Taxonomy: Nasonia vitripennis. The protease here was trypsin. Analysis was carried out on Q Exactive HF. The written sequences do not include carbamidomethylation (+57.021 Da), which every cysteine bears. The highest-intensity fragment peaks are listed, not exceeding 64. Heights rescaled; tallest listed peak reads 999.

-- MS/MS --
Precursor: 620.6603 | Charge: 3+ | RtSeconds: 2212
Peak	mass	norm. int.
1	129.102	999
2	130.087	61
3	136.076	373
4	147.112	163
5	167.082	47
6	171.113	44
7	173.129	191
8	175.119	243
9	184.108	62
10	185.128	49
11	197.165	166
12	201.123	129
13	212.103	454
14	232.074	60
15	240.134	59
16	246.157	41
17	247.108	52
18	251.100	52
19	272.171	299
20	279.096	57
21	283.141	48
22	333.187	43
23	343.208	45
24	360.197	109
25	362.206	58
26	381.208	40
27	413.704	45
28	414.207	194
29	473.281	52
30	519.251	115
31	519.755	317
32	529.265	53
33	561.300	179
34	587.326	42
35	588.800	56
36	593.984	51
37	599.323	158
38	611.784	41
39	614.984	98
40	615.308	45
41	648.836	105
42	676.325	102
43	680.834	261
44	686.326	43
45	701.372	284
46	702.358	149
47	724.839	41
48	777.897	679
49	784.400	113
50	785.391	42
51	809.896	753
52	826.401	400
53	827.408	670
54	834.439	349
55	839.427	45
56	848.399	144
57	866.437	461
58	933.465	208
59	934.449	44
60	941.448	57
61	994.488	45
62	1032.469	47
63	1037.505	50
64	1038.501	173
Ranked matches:
  KIGIM(+15.99)RPDGSIDVESAR (very high, 99%)
Monoisotopic mass: 1858.9571 Da
Intensity explained: 31%
Cleavages seen: 9 of 16
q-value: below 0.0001
Precursor neutral mass: 1858.959 Da
Explained peaks: 175.119: y1, 246.157: y2, 333.187: y3, 561.300: y5, 599.323: precursor-CH4SO+++, 614.984: precursor-NH3+++, 676.325: y6, 724.839: y13++, 777.897: y15-CH4SO++, 809.896: y15++, 834.439: y16-CH4SO++, 866.437: y16++, 933.465: y9